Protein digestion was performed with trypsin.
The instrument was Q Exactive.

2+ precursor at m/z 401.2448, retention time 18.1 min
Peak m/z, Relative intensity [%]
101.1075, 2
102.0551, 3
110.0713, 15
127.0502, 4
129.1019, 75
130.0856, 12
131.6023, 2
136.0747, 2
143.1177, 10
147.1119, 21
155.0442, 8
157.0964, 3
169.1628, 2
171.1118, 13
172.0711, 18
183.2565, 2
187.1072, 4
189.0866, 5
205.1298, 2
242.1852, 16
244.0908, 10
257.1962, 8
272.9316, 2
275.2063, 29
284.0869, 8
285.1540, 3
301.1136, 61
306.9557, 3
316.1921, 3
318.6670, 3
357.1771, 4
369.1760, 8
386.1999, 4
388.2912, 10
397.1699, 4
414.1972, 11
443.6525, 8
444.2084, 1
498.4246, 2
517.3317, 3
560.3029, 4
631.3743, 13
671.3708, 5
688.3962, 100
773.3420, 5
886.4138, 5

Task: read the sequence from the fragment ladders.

The 2+ precursor ion, m/z 401.2448, has neutral mass 800.475 Da.

y series from the C-terminal end, starting value H2O + H+ (19.018):
y1 147.1119: +128.0941 = K
y2 275.2063: +128.0944 = K
y3 388.2912: +113.0849 = L/I
y4 517.3317: +129.0405 = E
y5 631.3743: +114.0426 = N
y6 688.3962: +57.0219 = G
Intact peptide (MH+) less the final y ion: 113.09 = L/I

b series, N-terminal end first, starting from the mass of a proton (1.007):
b2 171.1118: +170.1045 = a gap that fits A + V, or G + L/I (order open)
b3 285.1540: +114.0422 = N
b4 414.1972: +129.0432 = E
Remaining mass between the last b ion and MH+ - H2O: 369.27 = an unresolved gap

IGNELKK, calculated mass 800.476 Da, is the peptide that was matched. The ladders do not distinguish L from I.

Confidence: 0.98
Ions assigned:
- 101.1075: immonium K
- 102.0551: immonium E
- 129.1019: y1-H2O
- 130.0856: y1-NH3
- 143.1177: a2
- 147.1119: y1
- 171.1118: b2
- 172.0711: int(GN)
- 242.1852: int(LK)
- 244.0908: int(NE)
- 257.1962: y2-H2O
- 275.2063: y2
- 285.1540: b3
- 301.1136: int(GNE)
- 316.1921: y5^2+
- 357.1771: int(NEL)
- 386.1999: a4
- 388.2912: y3
- 397.1699: b4-NH3
- 414.1972: b4
- 517.3317: y4
- 631.3743: y5
- 671.3708: y6-NH3
- 688.3962: y6